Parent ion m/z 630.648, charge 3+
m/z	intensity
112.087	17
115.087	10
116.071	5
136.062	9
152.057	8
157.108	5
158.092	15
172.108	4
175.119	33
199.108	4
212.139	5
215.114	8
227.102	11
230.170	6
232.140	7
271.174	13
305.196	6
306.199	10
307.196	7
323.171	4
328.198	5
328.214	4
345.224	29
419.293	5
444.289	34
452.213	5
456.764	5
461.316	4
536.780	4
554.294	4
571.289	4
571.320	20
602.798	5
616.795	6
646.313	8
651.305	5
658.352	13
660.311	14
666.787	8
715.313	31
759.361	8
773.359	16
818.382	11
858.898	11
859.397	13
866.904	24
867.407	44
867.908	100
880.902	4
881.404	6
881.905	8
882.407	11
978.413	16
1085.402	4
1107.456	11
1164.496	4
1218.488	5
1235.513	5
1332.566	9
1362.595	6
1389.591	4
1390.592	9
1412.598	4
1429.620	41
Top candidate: (tmtpro)-RPPQEC(cam)C(cam)SPELGR
Confidence in the match: secure, 99%
Modified residues: a TMTpro tag on the N-terminus, carbamidomethylation on C6 and carbamidomethylation on C7 | Explained intensity: 51% | Backbone bonds with an ion: 11 of 12 | Taxon: Homo sapiens | Stretches of unproven order: P9-E10
Annotation: 1429.62 = y(12); 175.12 = y(1); 715.31 = y(12)(2+); 345.22 = y(3); 571.32 = y(5); 112.09 = imm. R-NH3; 773.36 = b(10)(2+); 978.41 = y(8); 158.09 = y(1)-NH3; 660.31 = b(8)(2+); 658.35 = y(6); 271.17 = b(2)-NH3(2+); 1107.46 = y(9); 227.10 = int(PE); 818.38 = y(7); 1332.57 = y(11); 215.11 = y(2)-NH3; 666.79 = y(11)(2+); 232.14 = y(2); 616.80 = b(7)(2+); 651.31 = b(8)-H2O(2+); 328.20 = y(3)-NH3; 452.21 = int(PPQE); 157.11 = y(1)-H2O; 456.76 = b(5)(2+); 1235.51 = y(10); 1218.49 = y(10)-NH3; 323.17 = int(PPQ); 1412.60 = y(12)-NH3; 199.11 = int(PE-CO); 536.78 = b(6)(2+); 554.29 = y(5)-NH3; 461.32 = b(1); 328.21 = b(3)(2+)

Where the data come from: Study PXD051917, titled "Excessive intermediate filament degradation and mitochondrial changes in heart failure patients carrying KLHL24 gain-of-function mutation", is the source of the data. The sample is from Homo sapiens. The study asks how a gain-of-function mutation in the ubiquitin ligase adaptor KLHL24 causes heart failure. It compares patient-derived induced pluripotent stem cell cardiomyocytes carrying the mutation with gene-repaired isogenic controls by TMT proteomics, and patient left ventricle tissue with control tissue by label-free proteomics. The protease used was trypsin. Acquired on Orbitrap Exploris 480 with HCD.